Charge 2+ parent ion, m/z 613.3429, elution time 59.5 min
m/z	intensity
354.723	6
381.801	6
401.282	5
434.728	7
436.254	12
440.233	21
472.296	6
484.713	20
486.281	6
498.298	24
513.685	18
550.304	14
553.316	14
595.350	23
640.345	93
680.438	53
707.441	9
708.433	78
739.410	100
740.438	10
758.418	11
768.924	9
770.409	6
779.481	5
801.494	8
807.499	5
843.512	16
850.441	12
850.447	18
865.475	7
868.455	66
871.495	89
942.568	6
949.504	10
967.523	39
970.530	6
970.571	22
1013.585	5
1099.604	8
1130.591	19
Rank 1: RGPQRGASLQR, low, 60%; else another sequence or form, low, 40%
Measured neutral mass: 1224.671 Da
Explained peaks: 595.350: b5+

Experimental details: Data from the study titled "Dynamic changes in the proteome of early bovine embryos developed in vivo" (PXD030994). The sample was prepared from Bos taurus. Recorded for this sample: strain: Holstein (donor dams); material: pooled embryos; setting: developed in vivo; time: blastocyst. Cleavage enzyme: trypsin. These spectra were measured on timsTOF Pro.